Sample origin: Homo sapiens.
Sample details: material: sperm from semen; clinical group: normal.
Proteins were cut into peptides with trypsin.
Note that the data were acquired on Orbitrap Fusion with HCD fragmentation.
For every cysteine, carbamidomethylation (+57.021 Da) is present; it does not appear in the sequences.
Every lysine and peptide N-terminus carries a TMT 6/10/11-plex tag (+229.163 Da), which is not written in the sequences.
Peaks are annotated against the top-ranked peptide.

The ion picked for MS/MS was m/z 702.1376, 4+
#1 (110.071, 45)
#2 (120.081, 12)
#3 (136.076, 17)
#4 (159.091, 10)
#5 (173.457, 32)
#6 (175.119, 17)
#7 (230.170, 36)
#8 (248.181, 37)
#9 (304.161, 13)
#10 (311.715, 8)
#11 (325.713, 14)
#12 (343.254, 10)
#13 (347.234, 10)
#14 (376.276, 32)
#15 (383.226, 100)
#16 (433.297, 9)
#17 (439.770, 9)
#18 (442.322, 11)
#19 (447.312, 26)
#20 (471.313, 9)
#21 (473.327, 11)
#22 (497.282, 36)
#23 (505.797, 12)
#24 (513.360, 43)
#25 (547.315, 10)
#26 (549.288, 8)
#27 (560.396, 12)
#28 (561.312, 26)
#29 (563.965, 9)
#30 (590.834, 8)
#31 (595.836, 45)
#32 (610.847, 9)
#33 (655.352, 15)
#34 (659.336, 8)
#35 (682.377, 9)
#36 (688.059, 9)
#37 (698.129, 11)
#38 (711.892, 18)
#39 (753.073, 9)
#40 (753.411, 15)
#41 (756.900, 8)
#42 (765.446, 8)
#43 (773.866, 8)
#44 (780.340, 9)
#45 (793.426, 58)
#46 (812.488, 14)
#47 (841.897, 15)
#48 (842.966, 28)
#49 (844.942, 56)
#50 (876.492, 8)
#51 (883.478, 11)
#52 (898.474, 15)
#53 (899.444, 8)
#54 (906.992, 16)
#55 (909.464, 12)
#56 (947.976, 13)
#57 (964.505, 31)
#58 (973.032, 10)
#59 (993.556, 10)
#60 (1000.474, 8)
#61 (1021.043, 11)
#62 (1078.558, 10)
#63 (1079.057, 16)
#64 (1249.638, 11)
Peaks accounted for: y1 +R at 175.119 | y2 +E at 304.161 | y7^2 at 590.834 | y8^2 +E at 655.352 | y9^2 +L at 711.892 | y10^2 +Y at 793.426 | y11^2 +V at 842.966 | y12^2 +Q at 906.992 | y13^2 +D at 964.505 | y14^2 +I at 1021.043 | y15^2 +D at 1078.558 | b1 +L at 343.254 | b2 +V at 442.322 | b3 +A at 513.360 | b4^2 +H at 325.713 | b5 +D at 765.446 | b5^2 at 383.226 | b6^2 +I at 439.770 | b7 +D at 993.556 | b7^2 at 497.282 | b8^2 +Q at 561.312 | b9^2 +V at 610.847 | y12-NH3^2 at 898.474 | imm. H at 110.071 | imm. Y at 136.076 | cleaved tag at 230.170 | y15^2 13C at 1079.057
Possible identities:
  LVAHDIDQVYLENYIKEER 0.99
Molecular formula: C121[13C]8H203N29[15N]2O38 | Mass error: +3.5 ppm | Intensity explained: 54% | Bond coverage: 14 of 18 | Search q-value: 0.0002 | Protein match: Fibrous sheath-interacting protein 2 (FSIP2, Q5CZC0) | Protein positions: 6643-6661 | Taxon: Homo sapiens | Neutral mass: 2804.521 Da | Order not shown by the fragments: N13-E17